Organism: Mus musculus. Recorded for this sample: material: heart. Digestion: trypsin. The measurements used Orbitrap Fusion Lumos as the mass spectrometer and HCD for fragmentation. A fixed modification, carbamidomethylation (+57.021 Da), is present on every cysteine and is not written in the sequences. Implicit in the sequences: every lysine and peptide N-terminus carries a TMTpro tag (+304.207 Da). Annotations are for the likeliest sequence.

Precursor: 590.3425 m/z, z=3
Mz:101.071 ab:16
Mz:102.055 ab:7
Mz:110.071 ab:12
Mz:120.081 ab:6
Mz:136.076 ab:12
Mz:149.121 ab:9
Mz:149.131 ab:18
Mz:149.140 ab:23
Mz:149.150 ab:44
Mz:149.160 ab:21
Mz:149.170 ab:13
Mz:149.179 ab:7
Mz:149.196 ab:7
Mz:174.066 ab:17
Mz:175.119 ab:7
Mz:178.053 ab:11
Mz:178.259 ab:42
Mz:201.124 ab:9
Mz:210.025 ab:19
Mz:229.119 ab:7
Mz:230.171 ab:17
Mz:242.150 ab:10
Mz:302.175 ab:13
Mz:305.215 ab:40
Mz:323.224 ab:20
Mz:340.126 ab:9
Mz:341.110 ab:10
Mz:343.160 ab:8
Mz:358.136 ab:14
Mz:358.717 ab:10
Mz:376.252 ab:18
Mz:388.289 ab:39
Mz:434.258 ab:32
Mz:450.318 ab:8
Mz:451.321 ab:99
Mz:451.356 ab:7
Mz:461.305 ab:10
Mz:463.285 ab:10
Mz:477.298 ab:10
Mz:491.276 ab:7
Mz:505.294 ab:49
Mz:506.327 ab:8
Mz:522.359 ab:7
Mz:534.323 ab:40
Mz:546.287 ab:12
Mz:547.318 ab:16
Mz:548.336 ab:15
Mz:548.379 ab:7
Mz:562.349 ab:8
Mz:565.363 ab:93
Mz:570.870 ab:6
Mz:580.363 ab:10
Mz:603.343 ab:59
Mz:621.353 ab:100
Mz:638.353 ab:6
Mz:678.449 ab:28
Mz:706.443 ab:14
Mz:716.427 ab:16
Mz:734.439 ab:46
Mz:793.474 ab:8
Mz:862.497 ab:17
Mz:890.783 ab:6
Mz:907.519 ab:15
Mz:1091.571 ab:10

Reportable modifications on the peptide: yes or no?
No, there is none to report.

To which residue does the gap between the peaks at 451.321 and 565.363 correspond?
The gap is 114.042, which matches asparagine (N), residue mass 114.043.

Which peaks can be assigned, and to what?
451.321 is y1+, 565.363 is y2+, 678.449 is y3+, 793.474 is y4+, 907.519 is y5+, 376.252 is b1+, 463.285 is b2+, 534.323 is b3+, 621.353 is b4+, 734.439 is b5+, 862.497 is b6+, 1091.571 is b8+, 548.336 is y2-NH3+, 603.343 is b4-H2O+, 716.427 is b5-H2O+, 506.327 is a3+, 706.443 is a5+, 201.124 is int SL, 229.119 is int DL, 242.150 is int LQ, 343.160 is int NDL, 358.136 is int QND, 101.071 is Q immonium, 305.215 is intact tag

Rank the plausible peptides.
ASASLQNDLNK 99%

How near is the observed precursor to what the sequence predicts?
The calculated m/z equals 590.3398; accordingly, the error equals +4.6 ppm.

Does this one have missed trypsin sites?
There are none.

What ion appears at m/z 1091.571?
What appears at m/z 1091.571 is b8+, namely the first 8 residues (ASASLQND), charge 1+.

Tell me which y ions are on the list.
y1, y2, y3, y4 and y5.